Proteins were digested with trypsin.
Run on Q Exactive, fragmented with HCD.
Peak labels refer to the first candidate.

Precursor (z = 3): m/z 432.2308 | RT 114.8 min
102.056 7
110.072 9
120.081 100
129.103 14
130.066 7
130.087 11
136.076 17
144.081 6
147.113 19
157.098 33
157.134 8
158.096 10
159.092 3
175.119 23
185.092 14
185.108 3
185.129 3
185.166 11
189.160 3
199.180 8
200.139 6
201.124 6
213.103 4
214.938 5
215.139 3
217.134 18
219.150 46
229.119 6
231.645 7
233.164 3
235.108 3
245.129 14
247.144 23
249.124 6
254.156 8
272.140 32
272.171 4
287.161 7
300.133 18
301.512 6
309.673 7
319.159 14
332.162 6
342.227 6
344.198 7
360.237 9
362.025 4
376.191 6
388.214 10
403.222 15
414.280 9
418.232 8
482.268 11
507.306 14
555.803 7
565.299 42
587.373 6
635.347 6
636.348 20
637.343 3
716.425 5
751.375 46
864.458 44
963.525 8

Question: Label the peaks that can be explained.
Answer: y1 +R 175.119, y2 +K[Carbamidomethyl] 360.237, y3 +F 507.306, y3(2+) 254.156, y4 +E 636.348, y5 +D 751.375, y5(2+) 376.191, y6 +L 864.458, y7 +V 963.525, y7(2+) 482.268, y8(2+) +F 555.803, y9(3+) +P 403.222, b2 +SP 185.092, b3 +F 332.162, y2-H2O 342.227, y4-H2O(2+) 309.673, a2 157.098, internal LD-CO 201.124, internal PF-CO 217.134, internal FV-CO 219.150, internal LD 229.119, internal PF 245.129, internal FV 247.144, internal PFV 344.198, immonium E 102.056, immonium F 120.081

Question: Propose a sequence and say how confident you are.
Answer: SPFVLDEFK[Carbamidomethyl]R
Confidence: strong, 90%
Also possible: -